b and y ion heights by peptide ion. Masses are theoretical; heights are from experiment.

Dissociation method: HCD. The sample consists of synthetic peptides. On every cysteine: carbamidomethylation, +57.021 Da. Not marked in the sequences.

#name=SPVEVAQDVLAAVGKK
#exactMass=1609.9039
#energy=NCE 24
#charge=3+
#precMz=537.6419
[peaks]
713.917 / 100 "y_14++"
664.383 / 99 "y_13++"
573.372 / 74 "y_6"
599.861 / 67 "y_12++"
686.456 / 66 "y_7"
550.327 / 49 "y_11++"
826.394 / 49 "b_8"
185.092 / 34 "b_2"
502.335 / 34 "y_5"
925.463 / 25 "b_9"
343.732 / 23 "y_7++"
284.160 / 22 "b_3"
413.203 / 22 "b_4"
512.271 / 19 "b_5"
431.298 / 14 "y_4"
583.309 / 12 "b_6"
332.229 / 11 "y_3"
287.190 / 10 "y_6++"
393.266 / 10 "y_8++"
514.809 / 9 "y_10++"
900.551 / 9 "y_9"
711.367 / 6 "b_7"
762.443 / 6 "y_15++"
785.524 / 6 "y_8"
147.113 / 5 "y_1"
450.779 / 5 "y_9++"
1038.547 / 3 "b_10"
1099.647 / 2 "y_11"
251.671 / 1 "y_5++"
275.208 / 1 "y_2"
1028.610 / 1 "y_10"

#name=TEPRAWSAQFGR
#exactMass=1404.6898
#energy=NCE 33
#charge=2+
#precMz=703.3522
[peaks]
588.307 / 100 "y_10++"
922.453 / 8 "y_8"
175.119 / 5 "y_1"
665.337 / 4 "y_6"
231.098 / 3 "b_2"
851.416 / 3 "y_7"
1027.496 / 3 "b_9"
484.251 / 2 "b_4"
578.305 / 2 "y_5"
899.437 / 2 "b_8"
1231.585 / 2 "b_11"

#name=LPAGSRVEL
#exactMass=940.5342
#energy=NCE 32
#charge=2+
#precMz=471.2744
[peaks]
414.732 / 100 "y_8++"
731.405 / 92 "y_7"
660.367 / 49 "y_6"
828.457 / 31 "y_8"
211.144 / 7 "b_2"
405.727 / 3 "b_8++"
603.346 / 3 "y_5"
132.102 / 2 "y_1"
810.447 / 1 "b_8"

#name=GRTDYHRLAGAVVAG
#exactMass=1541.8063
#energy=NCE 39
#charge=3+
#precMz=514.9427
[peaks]
599.807 / 100 "b_11++"
649.342 / 55 "b_12++"
147.076 / 31 "y_2"
564.289 / 24 "b_10++"
430.204 / 20 "b_4"
698.876 / 7 "b_13++"
443.718 / 6 "b_7++"
214.130 / 3 "b_2"
246.145 / 2 "y_3"
535.778 / 2 "b_9++"
593.268 / 2 "b_5"
730.327 / 2 "b_6"
500.260 / 1 "b_8++"

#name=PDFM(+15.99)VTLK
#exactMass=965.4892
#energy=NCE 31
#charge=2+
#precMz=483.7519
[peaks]
869.444 / 100 "y_7"
213.087 / 72 "b_2"
147.113 / 61 "y_1"
754.417 / 52 "y_6"
361.245 / 30 "y_3"
507.191 / 28 "b_4"
260.197 / 25 "y_2"
606.259 / 22 "b_5"
360.155 / 16 "b_3"
460.313 / 16 "y_4"
607.348 / 13 "y_5"
707.307 / 12 "b_6"

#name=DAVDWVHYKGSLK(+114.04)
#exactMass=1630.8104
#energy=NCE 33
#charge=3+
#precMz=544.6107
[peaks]
187.071 / 100 "b_2"
261.156 / 73 "y_1"
673.846 / 63 "y_10++"
723.380 / 50 "y_11++"
946.510 / 50 "y_7"
473.759 / 40 "y_7++"
809.452 / 33 "y_6"
616.333 / 27 "y_9++"
646.388 / 19 "y_5"
523.293 / 16 "y_8++"
374.240 / 15 "y_2"
286.140 / 14 "b_3"
1045.579 / 12 "y_8"
518.293 / 10 "y_4"
461.272 / 9 "y_3"
587.246 / 4 "b_5"
758.899 / 4 "y_12++"
586.280 / 2 "b_10++"
823.373 / 2 "b_7"
1231.658 / 1 "y_9"

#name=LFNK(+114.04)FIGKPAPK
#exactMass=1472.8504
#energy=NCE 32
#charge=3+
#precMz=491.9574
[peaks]
597.372 / 100 "y_6"
244.166 / 82 "y_2"
412.255 / 82 "y_4"
607.356 / 74 "y_10++"
680.890 / 70 "y_11++"
857.524 / 67 "y_8"
710.456 / 55 "y_7"
550.335 / 40 "y_9++"
261.160 / 28 "b_2"
764.409 / 21 "b_5"
617.341 / 19 "b_4"
147.113 / 11 "y_1"
315.203 / 9 "y_3"
540.350 / 9 "y_5"
375.203 / 6 "b_3"
206.631 / 5 "y_4++"
1099.662 / 5 "y_9"
429.266 / 4 "y_8++"
877.493 / 4 "b_6"
355.732 / 3 "y_7++"
615.853 / 3 "b_10++"
299.190 / 2 "y_6++"
664.380 / 2 "b_11++"